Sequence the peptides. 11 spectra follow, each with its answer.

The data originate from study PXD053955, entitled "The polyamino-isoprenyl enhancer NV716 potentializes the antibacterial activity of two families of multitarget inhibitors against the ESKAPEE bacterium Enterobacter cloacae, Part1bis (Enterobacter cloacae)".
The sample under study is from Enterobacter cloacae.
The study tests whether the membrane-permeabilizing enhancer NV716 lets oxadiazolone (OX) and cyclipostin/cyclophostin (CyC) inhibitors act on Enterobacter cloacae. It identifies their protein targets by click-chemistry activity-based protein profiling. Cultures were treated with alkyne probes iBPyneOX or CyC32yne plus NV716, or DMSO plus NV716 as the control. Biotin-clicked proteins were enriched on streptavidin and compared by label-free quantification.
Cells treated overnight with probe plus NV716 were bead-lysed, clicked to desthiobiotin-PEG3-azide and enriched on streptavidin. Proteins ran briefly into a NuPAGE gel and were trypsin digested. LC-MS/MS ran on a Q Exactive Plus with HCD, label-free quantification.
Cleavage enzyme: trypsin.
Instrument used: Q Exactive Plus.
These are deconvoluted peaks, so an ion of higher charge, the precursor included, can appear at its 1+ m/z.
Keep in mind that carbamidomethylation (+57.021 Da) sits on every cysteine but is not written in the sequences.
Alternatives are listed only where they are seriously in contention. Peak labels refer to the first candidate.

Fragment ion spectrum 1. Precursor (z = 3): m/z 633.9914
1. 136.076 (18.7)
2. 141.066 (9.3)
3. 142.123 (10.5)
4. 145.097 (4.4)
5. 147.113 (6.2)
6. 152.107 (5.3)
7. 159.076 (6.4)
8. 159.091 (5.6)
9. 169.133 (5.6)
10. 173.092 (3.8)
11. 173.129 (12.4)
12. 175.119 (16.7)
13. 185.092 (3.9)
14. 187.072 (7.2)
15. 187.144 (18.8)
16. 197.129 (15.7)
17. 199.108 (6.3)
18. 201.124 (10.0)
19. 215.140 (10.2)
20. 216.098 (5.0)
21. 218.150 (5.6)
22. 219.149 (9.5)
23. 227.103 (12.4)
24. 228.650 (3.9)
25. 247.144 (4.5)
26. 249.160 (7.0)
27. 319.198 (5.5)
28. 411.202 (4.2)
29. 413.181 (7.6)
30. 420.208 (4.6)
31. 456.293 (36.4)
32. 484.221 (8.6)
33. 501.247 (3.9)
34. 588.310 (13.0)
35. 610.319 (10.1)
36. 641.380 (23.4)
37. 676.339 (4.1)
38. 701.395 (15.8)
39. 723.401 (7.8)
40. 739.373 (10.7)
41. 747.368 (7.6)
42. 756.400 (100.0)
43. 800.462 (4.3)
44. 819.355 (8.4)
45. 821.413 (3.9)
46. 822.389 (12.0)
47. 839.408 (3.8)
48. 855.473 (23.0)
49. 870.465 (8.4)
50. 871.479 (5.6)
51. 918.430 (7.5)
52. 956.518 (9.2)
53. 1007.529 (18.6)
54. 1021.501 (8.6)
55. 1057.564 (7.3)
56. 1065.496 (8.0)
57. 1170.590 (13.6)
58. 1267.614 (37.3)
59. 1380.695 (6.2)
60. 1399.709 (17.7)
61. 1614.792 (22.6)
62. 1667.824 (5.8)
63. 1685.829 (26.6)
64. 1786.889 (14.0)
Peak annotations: 147.113 -> y1 +K | 218.150 -> y2 +A | 319.198 -> y3 +T | 610.319 -> y6 +SGF | 723.401 -> y7 +L | 870.465 -> y8 +F | 1007.529 -> y9 +H | 1170.590 -> y10 +Y | 1399.709 -> y12 +TQ | 1614.792 -> y14 +SQ | 1685.829 -> y15 +A | 1786.889 -> y16 +T | 215.140 -> b2 +LT | 201.124 -> y2-NH3 | 1667.824 -> y15-H2O | 197.129 -> b2-H2O | 187.144 -> a2 | 136.076 -> immonium Y | 871.479 -> y8 isotope
Interpretation: LTASQTQYHFLSGFTAK 99%
Mass error: -0.2 ppm

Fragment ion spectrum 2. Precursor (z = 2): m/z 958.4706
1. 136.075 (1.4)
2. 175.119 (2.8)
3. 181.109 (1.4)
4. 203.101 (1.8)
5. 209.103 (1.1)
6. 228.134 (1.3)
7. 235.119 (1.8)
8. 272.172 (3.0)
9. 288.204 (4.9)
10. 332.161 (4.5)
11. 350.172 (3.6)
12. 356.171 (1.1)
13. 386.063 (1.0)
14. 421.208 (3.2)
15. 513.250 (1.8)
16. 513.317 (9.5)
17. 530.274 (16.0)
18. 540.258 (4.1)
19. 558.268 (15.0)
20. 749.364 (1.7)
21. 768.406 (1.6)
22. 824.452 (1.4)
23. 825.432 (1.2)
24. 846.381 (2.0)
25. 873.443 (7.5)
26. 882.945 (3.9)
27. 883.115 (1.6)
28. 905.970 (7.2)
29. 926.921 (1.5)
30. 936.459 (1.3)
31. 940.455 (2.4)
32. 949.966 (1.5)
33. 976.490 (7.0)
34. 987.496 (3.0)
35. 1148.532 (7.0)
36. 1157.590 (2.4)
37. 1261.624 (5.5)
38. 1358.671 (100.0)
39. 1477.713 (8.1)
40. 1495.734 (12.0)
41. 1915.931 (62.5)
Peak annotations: 175.119 -> y1 +R | 272.172 -> y2 +P | 513.317 -> y4 +QL | 976.490 -> y8 | 1148.532 -> y10 +GD | 1261.624 -> y11 +L | 1358.671 -> y12 +P | 1495.734 -> y13 +H | 203.101 -> b2 +TT | 350.172 -> b3 +F | 421.208 -> b4 +A | 558.268 -> b5 +H | 768.406 -> b7 +PL | 825.432 -> b8 +G | 940.455 -> b9 +D | 1477.713 -> y13-H2O | 332.161 -> b3-H2O | 540.258 -> b5-H2O | 530.274 -> a5 | 949.966 -> p-NH3^2+ | 1915.931 -> p | 181.109 -> int. AH-CO | 209.103 -> int. AH | 235.119 -> int. HP | 356.171 -> int. FAH | 136.075 -> immonium Y
Interpretation: TTFAHPLGDQYGDQLPR 99%
Mass error: +2.2 ppm

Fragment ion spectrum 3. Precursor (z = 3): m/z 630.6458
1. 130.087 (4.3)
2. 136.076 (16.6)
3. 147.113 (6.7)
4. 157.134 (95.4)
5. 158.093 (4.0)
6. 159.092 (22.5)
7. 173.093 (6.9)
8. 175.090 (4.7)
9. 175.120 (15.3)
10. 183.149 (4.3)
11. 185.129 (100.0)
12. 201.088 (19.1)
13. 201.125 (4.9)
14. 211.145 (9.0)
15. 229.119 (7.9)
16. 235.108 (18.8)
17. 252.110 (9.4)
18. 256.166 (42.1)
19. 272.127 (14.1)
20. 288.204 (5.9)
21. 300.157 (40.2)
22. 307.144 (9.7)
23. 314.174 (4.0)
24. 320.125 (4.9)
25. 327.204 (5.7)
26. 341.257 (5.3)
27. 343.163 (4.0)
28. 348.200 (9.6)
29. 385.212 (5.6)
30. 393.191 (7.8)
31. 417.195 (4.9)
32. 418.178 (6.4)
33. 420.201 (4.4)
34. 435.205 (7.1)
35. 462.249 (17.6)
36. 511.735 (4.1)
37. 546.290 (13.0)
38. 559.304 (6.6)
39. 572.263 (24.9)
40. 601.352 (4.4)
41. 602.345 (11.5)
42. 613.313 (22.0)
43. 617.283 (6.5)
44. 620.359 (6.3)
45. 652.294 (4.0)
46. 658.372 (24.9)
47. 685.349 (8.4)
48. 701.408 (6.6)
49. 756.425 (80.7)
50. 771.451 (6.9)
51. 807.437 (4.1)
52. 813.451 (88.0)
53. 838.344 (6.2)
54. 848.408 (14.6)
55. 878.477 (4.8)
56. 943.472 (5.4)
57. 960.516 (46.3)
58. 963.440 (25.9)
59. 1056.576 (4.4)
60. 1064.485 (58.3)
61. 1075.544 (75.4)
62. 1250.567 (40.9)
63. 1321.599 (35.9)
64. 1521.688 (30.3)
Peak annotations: 147.113 -> y1 +K | 307.144 -> y2 +C | 435.205 -> y3 +Q | 572.263 -> y4 +H | 685.349 -> y5 +L | 848.408 -> y6 +Y | 963.440 -> y7 +D | 1064.485 -> y8 +T | 1250.567 -> y9 +W | 1321.599 -> y10 +A | 1521.688 -> y12 +AE | 185.129 -> b2 +LA | 256.166 -> b3 +A | 130.087 -> y1-NH3 | 417.195 -> y3-H2O | 418.178 -> y3-NH3 | 617.283 -> y9-NH3^2+ | 652.294 -> y10-H2O^2+ | 157.134 -> a2 | 173.093 -> int. AE-CO | 201.088 -> int. AE | 272.127 -> int. AEA | 314.174 -> int. IAE | 327.204 -> int. AAIA | 385.212 -> int. AIAE | 136.076 -> immonium Y | 159.092 -> immonium W
Interpretation: LAAIAEAWTDYLHQCK 99%
Mass error: +0.7 ppm

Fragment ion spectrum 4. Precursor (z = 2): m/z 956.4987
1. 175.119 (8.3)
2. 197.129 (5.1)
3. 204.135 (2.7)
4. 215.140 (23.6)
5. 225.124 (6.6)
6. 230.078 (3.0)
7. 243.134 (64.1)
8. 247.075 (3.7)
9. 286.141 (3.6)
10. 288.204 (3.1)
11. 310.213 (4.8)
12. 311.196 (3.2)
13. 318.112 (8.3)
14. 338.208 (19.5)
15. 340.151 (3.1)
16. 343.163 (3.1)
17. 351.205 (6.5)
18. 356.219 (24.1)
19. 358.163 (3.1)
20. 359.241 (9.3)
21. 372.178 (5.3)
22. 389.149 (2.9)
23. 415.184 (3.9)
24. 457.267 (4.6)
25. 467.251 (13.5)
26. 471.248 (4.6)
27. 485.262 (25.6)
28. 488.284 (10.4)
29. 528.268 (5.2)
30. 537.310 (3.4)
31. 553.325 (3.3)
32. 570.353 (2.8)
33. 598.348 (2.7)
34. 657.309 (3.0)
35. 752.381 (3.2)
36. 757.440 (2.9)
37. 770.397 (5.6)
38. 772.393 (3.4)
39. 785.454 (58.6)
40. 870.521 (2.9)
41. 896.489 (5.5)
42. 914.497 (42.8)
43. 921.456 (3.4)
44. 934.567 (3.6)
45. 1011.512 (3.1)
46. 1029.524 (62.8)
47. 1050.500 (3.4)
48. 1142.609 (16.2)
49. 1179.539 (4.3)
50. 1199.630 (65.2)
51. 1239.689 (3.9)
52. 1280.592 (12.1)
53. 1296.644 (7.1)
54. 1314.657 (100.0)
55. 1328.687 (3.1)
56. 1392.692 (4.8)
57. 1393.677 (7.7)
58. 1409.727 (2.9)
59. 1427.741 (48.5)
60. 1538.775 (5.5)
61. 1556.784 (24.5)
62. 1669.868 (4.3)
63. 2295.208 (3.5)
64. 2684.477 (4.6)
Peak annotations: 175.119 -> y1 +R | 288.204 -> y2 +L | 359.241 -> y3 +A | 488.284 -> y4 +E | 785.454 -> y7 +PTV | 914.497 -> y8 +E | 1029.524 -> y9 +D | 1142.609 -> y10 +L | 1199.630 -> y11 +G | 1314.657 -> y12 +D | 1427.741 -> y13 +I | 1556.784 -> y14 +E | 1669.868 -> y15 +L | 243.134 -> b2 +EL | 356.219 -> b3 +L | 485.262 -> b4 +E | 598.348 -> b5 +I | 770.397 -> b7 +DG | 896.489 -> y8-H2O | 1011.512 -> y9-H2O | 1296.644 -> y12-H2O | 1409.727 -> y13-H2O | 1538.775 -> y14-H2O | 225.124 -> b2-H2O | 338.208 -> b3-H2O | 467.251 -> b4-H2O | 752.381 -> b7-H2O | 215.140 -> a2 | 457.267 -> a4 | 570.353 -> a5 | 286.141 -> int. IDG | 340.151 -> int. EID-H2O | 358.163 -> int. EID | 415.184 -> int. EIDG | 471.248 -> int. LEID
Interpretation: ELLEIDGLDEPTVEALR 99%
Mass error: -0.4 ppm

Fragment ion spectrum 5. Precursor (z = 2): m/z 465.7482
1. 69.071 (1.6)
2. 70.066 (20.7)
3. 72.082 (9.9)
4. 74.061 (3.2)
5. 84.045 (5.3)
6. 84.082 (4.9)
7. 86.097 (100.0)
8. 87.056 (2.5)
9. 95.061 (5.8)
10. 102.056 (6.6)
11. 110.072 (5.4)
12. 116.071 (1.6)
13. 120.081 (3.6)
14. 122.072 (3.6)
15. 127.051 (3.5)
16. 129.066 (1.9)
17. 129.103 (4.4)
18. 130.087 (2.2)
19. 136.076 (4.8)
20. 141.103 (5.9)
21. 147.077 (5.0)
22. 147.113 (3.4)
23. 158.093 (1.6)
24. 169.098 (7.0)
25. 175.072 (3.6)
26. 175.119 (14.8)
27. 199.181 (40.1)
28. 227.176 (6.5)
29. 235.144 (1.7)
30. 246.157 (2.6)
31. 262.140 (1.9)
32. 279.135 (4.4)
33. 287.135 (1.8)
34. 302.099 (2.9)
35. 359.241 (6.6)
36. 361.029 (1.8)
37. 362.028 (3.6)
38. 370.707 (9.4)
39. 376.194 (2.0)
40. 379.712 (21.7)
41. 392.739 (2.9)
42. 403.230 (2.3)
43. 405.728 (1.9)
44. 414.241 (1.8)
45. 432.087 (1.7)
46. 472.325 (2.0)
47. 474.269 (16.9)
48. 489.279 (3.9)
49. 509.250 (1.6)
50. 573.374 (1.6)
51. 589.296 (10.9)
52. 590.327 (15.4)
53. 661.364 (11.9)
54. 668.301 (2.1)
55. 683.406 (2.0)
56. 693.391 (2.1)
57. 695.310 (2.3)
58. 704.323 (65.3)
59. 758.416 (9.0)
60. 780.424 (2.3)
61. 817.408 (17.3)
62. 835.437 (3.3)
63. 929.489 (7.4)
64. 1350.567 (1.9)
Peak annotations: 175.119 -> y1 +R | 403.230 -> y3 +VE | 474.269 -> y4 +A | 589.296 -> y5 +D | 704.323 -> y6 +D | 817.408 -> y7 +I | 227.176 -> b2 +II | 158.093 -> y1-NH3 | 287.135 -> y2-NH3 | 199.181 -> a2 | 302.099 -> int. DDA | 72.082 -> immonium V | 84.045 -> immonium E-H2O | 86.097 -> immonium L/I | 102.056 -> immonium E
Interpretation: IIDDAVER 99%
Mass error: +0.0 ppm

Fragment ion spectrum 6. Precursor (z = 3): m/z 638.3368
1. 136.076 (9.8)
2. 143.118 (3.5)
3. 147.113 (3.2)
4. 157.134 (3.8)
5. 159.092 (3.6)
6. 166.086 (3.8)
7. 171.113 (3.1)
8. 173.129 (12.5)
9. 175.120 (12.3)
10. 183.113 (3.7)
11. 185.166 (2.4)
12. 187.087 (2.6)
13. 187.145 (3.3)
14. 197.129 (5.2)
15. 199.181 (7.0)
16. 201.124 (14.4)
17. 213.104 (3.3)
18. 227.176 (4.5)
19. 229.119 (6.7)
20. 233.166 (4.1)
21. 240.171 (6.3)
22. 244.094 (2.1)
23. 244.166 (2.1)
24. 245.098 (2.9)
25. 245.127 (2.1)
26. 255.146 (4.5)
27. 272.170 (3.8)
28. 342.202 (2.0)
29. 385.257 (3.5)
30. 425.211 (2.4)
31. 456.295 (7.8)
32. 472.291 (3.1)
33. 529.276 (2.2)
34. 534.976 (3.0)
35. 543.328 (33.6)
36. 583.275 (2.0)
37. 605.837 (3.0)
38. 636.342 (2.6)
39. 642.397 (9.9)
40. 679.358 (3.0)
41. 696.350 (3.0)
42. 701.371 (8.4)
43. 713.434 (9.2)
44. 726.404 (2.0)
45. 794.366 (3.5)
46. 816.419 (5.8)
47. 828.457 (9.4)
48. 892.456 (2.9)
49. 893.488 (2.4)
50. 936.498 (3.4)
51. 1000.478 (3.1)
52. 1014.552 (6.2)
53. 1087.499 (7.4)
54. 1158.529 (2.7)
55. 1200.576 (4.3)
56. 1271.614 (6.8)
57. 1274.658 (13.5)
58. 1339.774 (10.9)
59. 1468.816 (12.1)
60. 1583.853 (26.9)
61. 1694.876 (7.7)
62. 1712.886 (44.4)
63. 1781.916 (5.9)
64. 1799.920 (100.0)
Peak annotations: 175.120 -> y1 +R | 272.170 -> y2 +P | 385.257 -> y3 +L | 456.295 -> y4 +A | 543.328 -> y5 +S | 642.397 -> y6 +V | 713.434 -> y7 +A | 828.457 -> y8 +D | 1339.774 -> y12 | 1468.816 -> y13 +E | 1583.853 -> y14 +D | 1712.886 -> y15 +E | 1799.920 -> y16 +S | 201.124 -> b2 +LS | 1200.576 -> b10 | 1271.614 -> b11 +A | 255.146 -> y2-NH3 | 726.404 -> y13-NH3^2+ | 1694.876 -> y15-H2O | 1781.916 -> y16-H2O | 183.113 -> b2-H2O | 173.129 -> a2 | 143.118 -> int. AV-CO | 171.113 -> int. AV | 229.119 -> int. LD
Interpretation: LSEDELRELDAVSALPR 99%
Mass error: -0.8 ppm

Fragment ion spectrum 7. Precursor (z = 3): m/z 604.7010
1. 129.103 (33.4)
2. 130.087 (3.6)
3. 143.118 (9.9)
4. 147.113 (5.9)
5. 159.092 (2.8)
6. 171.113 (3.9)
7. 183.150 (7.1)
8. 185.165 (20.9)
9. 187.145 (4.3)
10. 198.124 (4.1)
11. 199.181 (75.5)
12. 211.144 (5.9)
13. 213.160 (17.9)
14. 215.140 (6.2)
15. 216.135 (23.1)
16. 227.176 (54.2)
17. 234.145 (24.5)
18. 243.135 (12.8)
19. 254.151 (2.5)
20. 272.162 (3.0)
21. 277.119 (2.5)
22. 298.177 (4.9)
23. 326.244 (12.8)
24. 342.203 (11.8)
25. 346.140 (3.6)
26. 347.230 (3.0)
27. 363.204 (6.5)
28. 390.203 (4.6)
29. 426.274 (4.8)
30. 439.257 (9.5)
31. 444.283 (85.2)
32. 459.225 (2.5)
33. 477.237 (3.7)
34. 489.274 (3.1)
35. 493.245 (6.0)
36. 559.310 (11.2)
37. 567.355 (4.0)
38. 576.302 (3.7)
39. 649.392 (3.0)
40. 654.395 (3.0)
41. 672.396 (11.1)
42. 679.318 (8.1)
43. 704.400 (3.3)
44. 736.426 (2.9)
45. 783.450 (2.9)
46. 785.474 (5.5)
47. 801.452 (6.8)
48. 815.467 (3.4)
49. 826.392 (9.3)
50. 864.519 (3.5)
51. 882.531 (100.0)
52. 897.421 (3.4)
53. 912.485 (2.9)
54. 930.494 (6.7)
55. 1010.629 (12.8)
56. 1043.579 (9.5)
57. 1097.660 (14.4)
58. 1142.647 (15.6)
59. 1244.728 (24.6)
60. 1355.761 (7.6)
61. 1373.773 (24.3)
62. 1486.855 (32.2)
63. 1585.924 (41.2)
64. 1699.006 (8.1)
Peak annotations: 147.113 -> y1 +K | 234.145 -> y2 +S | 347.230 -> y3 +L | 444.283 -> y4 +P | 559.310 -> y5 +D | 672.396 -> y6 +I | 785.474 -> y7 +I | 882.531 -> y8 +P | 1010.629 -> y9 +K | 1097.660 -> y10 +S | 1244.728 -> y11 +F | 1373.773 -> y12 +E | 1486.855 -> y13 +L | 1585.924 -> y14 +V | 1699.006 -> y15 +L | 227.176 -> b2 +LL | 326.244 -> b3 +V | 129.103 -> y1-H2O | 130.087 -> y1-NH3 | 216.135 -> y2-H2O | 426.274 -> y4-H2O | 864.519 -> y8-H2O | 1355.761 -> y12-H2O | 199.181 -> a2 | 183.150 -> int. PI-CO | 185.165 -> int. LV-CO | 211.144 -> int. PI | 213.160 -> int. LV | 215.140 -> int. LE-CO | 243.135 -> int. LE | 277.119 -> int. EF | 298.177 -> int. PLS | 342.203 -> int. VLE | 363.204 -> int. FSK | 390.203 -> int. LEF | 439.257 -> int. PIID | 477.237 -> int. LEFS | 489.274 -> int. VLEF | 649.392 -> int. PIIDPL
Interpretation: LLVLEFSKPIIDPLSK 98%
Mass error: +0.2 ppm

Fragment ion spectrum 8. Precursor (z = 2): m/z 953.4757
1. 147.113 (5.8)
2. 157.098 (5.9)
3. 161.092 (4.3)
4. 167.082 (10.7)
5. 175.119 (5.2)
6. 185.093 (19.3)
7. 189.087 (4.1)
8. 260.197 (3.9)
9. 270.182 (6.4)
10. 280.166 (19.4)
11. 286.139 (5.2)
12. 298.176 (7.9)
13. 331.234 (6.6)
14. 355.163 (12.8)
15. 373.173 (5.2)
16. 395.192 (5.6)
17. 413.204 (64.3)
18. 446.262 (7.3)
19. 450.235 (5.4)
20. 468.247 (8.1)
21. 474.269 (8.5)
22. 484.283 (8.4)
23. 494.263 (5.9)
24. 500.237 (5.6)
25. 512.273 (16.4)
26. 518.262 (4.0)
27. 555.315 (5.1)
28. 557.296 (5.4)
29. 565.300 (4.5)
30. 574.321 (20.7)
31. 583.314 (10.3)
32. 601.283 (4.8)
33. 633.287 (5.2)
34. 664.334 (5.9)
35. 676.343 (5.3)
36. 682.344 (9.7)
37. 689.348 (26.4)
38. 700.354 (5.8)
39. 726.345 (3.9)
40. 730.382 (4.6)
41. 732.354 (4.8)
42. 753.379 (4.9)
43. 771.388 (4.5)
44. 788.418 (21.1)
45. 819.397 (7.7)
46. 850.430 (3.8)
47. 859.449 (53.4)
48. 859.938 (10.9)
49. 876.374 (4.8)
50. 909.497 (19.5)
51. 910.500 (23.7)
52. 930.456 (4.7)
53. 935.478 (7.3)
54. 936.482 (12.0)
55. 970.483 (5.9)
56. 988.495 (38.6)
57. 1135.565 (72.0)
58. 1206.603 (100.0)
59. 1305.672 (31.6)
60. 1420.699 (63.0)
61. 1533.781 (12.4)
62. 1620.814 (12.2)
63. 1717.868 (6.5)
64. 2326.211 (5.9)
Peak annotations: 147.113 -> y1 +K | 260.197 -> y2 +I | 331.234 -> y3 +A | 446.262 -> y4 +D | 574.321 -> y5 +Q | 689.348 -> y6 +D | 788.418 -> y7 +V | 859.449 -> y8 +A | 988.495 -> y9 +E | 1135.565 -> y10 +F | 1206.603 -> y11 +A | 1305.672 -> y12 +V | 1420.699 -> y13 +D | 1533.781 -> y14 +I | 1620.814 -> y15 +S | 1717.868 -> y16 +P | 189.087 -> b2 +TS | 286.139 -> b3 +P | 373.173 -> b4 +S | 601.283 -> b6 +ID | 700.354 -> b7 +V | 771.388 -> b8 +A | 557.296 -> y5-NH3 | 970.483 -> y9-H2O | 850.430 -> y16-H2O^2+ | 355.163 -> b4-H2O | 468.247 -> b5-H2O | 682.344 -> b7-H2O | 753.379 -> b8-H2O | 161.092 -> a2 | 157.098 -> int. SP-CO | 167.082 -> int. SP-H2O | 185.093 -> int. SP | 280.166 -> int. PSI-H2O | 298.176 -> int. PSI | 413.204 -> int. PSID | 512.273 -> int. PSIDV | 583.314 -> int. PSIDVA
Interpretation: TSPSIDVAFEAVDQDAIK 99%
Mass error: +0.1 ppm

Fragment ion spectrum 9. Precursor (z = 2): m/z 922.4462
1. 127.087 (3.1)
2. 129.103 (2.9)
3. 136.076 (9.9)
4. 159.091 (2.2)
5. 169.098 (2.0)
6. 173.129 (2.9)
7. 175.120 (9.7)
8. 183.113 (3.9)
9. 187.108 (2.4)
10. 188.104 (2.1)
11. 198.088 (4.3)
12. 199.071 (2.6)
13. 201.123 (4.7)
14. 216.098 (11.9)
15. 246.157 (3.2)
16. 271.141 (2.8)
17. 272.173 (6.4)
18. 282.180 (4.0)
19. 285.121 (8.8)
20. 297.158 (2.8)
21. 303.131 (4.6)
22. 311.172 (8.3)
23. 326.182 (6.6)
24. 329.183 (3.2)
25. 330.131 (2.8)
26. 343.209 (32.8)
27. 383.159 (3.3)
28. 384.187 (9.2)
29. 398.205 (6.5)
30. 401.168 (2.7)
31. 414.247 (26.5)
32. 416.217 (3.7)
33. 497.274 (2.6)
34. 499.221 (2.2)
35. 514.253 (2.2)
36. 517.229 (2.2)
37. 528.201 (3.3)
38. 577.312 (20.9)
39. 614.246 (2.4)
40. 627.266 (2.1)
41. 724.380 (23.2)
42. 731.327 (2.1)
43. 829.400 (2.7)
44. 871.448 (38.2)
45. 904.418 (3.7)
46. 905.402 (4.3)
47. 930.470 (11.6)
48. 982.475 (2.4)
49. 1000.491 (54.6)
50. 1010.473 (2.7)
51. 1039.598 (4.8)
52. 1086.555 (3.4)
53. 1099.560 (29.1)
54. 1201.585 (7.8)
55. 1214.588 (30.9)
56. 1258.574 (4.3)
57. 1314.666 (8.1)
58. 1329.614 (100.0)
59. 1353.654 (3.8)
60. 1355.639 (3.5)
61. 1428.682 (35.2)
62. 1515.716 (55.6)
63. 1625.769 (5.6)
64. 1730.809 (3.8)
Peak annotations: 175.120 -> y1 +R | 246.157 -> y2 +A | 343.209 -> y3 +P | 414.247 -> y4 +A | 577.312 -> y5 +Y | 724.380 -> y6 +F | 871.448 -> y7 +F | 1000.491 -> y8 +E | 1099.560 -> y9 +V | 1214.588 -> y10 +D | 1329.614 -> y11 +D | 1428.682 -> y12 +V | 1515.716 -> y13 +S | 1730.809 -> y15 +SQ | 201.123 -> b2 +IS | 329.183 -> b3 +Q | 416.217 -> b4 +S | 326.182 -> y3-NH3 | 982.475 -> y8-H2O | 1625.769 -> y14-H2O | 183.113 -> b2-H2O | 311.172 -> b3-H2O | 398.205 -> b4-H2O | 497.274 -> b5-H2O | 173.129 -> a2 | 169.098 -> int. AP | 187.108 -> int. SV | 188.104 -> int. SQ-CO | 198.088 -> int. SQ-H2O | 216.098 -> int. SQ | 285.121 -> int. SQS-H2O | 303.131 -> int. SQS | 330.131 -> int. VDD | 136.076 -> immonium Y
Interpretation: ISQSVDDVEFFYAPAR 99%
Mass error: -0.5 ppm

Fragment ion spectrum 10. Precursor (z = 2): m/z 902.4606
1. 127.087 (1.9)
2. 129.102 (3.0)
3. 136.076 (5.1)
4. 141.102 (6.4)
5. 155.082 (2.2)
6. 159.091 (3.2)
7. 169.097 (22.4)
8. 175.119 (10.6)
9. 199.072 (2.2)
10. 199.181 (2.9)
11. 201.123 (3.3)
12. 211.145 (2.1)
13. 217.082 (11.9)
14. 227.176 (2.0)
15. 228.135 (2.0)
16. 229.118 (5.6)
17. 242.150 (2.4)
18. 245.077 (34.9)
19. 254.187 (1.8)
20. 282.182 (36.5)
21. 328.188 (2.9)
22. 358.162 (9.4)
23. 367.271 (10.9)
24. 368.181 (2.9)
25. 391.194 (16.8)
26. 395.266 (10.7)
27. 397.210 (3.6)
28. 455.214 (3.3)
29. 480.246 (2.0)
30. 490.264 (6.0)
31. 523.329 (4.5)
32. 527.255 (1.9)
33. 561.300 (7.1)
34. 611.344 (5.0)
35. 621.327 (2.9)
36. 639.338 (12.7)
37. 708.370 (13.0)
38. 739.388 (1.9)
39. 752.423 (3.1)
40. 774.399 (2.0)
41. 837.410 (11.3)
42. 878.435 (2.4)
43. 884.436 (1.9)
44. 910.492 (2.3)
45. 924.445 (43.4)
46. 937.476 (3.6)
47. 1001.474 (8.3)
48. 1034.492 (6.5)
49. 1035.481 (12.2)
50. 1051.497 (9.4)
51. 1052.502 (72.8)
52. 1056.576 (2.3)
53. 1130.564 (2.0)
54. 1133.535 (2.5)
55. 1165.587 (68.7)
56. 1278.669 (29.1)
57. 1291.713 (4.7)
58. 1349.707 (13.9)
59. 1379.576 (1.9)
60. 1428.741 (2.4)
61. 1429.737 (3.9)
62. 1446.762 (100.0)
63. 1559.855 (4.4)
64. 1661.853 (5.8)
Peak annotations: 175.119 -> y1 +R | 391.194 -> y3 +SE | 490.264 -> y4 +V | 561.300 -> y5 +A | 708.370 -> y6 +F | 837.410 -> y7 +E | 924.445 -> y8 +S | 1052.502 -> y9 +Q | 1165.587 -> y10 +I | 1278.669 -> y11 +L | 1349.707 -> y12 +A | 1446.762 -> y13 +P | 1559.855 -> y14 +L | 245.077 -> b2 +DE | 358.162 -> b3 +L | 455.214 -> b4 +P | 639.338 -> b6 +AL | 752.423 -> b7 +I | 1034.492 -> y9-H2O | 1035.481 -> y9-NH3 | 1428.741 -> y13-H2O | 1429.737 -> y13-NH3 | 621.327 -> b6-H2O | 217.082 -> a2 | 611.344 -> a6 | 141.102 -> int. PA-CO | 169.097 -> int. PA | 199.181 -> int. LI-CO | 211.145 -> int. LP | 227.176 -> int. LI | 242.150 -> int. IQ | 282.182 -> int. LPA | 395.266 -> int. LPAL | 523.329 -> int. PALIQ
Interpretation: DELPALIQSEFAVSER 99%
Mass error: +0.9 ppm

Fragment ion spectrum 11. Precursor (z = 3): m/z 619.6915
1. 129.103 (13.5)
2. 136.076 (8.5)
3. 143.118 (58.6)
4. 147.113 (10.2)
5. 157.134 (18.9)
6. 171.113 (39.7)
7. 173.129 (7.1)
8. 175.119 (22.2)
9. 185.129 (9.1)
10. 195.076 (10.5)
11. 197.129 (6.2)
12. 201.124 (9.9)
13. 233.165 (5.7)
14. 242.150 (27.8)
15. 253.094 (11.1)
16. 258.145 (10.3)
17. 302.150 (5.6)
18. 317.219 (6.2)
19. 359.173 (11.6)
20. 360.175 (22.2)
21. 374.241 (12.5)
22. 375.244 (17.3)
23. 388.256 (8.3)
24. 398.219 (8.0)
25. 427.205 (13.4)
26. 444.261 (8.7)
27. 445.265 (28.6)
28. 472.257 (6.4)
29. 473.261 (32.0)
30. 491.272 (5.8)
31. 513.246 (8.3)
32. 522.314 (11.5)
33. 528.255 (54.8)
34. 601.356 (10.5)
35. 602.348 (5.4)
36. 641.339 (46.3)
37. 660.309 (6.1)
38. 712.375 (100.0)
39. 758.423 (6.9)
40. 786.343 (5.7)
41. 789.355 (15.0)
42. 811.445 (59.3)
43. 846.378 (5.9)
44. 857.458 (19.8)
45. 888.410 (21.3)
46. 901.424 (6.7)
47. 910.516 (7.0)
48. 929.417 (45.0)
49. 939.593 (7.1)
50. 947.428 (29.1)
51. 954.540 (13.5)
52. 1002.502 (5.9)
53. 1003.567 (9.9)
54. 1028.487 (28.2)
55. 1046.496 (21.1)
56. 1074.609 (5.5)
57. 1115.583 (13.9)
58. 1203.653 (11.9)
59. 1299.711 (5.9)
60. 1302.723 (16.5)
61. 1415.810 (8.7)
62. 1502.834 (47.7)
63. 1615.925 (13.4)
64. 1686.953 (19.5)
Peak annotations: 147.113 -> y1 +K | 388.256 -> y3 +LQ | 1003.567 -> y8 | 1074.609 -> y9 +A | 1203.653 -> y10 +E | 1302.723 -> y11 +V | 1415.810 -> y12 +L | 1502.834 -> y13 +S | 1615.925 -> y14 +I | 1686.953 -> y15 +A | 171.113 -> b2 +GI | 242.150 -> b3 +A | 129.103 -> y1-H2O | 258.145 -> y2-NH3 | 143.118 -> a2
Interpretation: GIAISLVEAHDHLLLQK 99%
Mass error: +0.4 ppm